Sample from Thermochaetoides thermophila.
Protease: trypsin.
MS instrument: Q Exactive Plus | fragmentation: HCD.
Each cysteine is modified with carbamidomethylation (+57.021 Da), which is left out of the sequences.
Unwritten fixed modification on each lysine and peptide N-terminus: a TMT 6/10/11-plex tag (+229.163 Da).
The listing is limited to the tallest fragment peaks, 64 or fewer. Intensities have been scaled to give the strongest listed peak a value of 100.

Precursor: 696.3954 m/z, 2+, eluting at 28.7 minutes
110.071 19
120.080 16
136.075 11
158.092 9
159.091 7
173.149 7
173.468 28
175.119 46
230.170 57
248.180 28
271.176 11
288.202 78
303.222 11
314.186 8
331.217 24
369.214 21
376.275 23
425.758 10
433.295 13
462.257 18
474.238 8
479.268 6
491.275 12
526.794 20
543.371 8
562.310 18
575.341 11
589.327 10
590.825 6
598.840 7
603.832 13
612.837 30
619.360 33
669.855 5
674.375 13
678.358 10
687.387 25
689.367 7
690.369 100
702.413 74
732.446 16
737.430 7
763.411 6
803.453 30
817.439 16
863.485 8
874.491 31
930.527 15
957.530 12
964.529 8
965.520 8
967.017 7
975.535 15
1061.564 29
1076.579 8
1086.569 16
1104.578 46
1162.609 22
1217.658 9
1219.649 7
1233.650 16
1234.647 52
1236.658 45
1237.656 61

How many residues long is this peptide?
10 residues.

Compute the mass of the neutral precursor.
Mass (neutral) 1390.776 Da, computed as (m/z − 1.00728) × 2.

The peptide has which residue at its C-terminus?
R, arginine.

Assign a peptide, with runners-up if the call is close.
TMLDIATEIR
Est. probability: 0.90
Other possibilities: none close

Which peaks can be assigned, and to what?
175.119 y1 +R, 288.202 y2 +I, 589.327 y5 +ATE, 702.413 y6 +I, 817.439 y7 +D, 930.527 y8 +L, 1061.564 y9 +M, 331.217 b1 +T, 462.257 b2 +M, 575.341 b3 +L, 690.369 b4 +D, 803.453 b5 +I, 874.491 b6 +A, 975.535 b7 +T, 1104.578 b8 +E, 1217.658 b9 +I, 158.092 y1-17, 271.176 y2-17, 957.530 b7-18, 1086.569 b8-18, 303.222 a1, 1076.579 a8, 687.387 precursor-18^2+, 230.170 tag ion

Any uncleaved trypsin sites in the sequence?
Count: 0.